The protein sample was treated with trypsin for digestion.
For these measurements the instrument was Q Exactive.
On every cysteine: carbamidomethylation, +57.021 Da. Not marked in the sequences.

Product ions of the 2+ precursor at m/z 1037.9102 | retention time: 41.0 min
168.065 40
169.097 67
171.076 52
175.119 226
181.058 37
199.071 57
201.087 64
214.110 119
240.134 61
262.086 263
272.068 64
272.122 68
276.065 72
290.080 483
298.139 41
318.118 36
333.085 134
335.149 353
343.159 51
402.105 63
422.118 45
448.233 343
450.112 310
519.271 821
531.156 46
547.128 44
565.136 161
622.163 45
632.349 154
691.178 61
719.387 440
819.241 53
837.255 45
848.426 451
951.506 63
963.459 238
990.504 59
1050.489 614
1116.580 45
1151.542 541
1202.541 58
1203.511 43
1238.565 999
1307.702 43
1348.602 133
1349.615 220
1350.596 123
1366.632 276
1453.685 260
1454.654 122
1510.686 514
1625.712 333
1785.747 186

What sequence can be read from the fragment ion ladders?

Converting the precursor at m/z 1037.9102 (2+) to neutral mass gives 2073.806 Da.

From the C-terminus, the y series, with water plus one proton (19.018) as its origin:
y1 175.119: +156.101 = R
y2 335.149: +160.030 = C(+57.02)
y3 448.233: +113.084 = L/I
y4 519.271: +71.038 = A
y5 632.349: +113.078 = L/I
y6 719.387: +87.038 = S
y7 848.426: +129.039 = E
y8 963.459: +115.033 = D
y9 1050.489: +87.030 = S
y10 1151.542: +101.053 = T
y11 1238.565: +87.023 = S
y12 1366.632: +128.067 = Q
y14 1510.686: +144.054 = a gap (could be G + S, in either order)
y15 1625.712: +115.026 = D
y16 1785.747: +160.035 = C(+57.02)
MH+ minus the last y ion: 289.07 = a gap (could be C(+57.02) + E, in either order)

For the b series, read from the N-terminus and start from a proton (1.007):
b2 290.080: +289.073 = a gap (could be C(+57.02) + E, in either order)
b3 450.112: +160.032 = C(+57.02)
b4 565.136: +115.024 = D
b5 622.163: +57.027 = G
b7 837.255: +215.092 = a gap (could be N + T, or Q + S, in either order)

The complement of y 1366.632 lies 87.03 from b 622.163: S

The steps fix [289.073]CDGSQSTSDESLALCR, where a mass stands for residues that they leave open. L = Leu or Ile.

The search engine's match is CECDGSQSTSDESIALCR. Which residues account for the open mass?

The gap of 289.073 is C[Carbamidomethyl]E, calculated 289.073.
Total: 2073.804 Da calculated, 2073.806 Da from the precursor.

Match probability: 99%
Annotated peaks: y1 (175.119); y2 (335.149); y3 (448.233); y4 (519.271); y5 (632.349); y6 (719.387); y7 (848.426); y8 (963.459); y9 (1050.489); y10 (1151.542); y11 (1238.565); y12 (1366.632); y13 (1453.685); y14 (1510.686); y15 (1625.712); y16 (1785.747); b2 (290.080); b3 (450.112); b4 (565.136); b5 (622.163); b7 (837.255); y2-NH3 (318.118); y12-H2O (1348.602); y12-NH3 (1349.615); b2-H2O (272.068); b4-H2O (547.128); b6-H2O (691.178); b7-H2O (819.241); a2 (262.086); a3 (422.118); internal CD (276.065); internal CDG (333.085)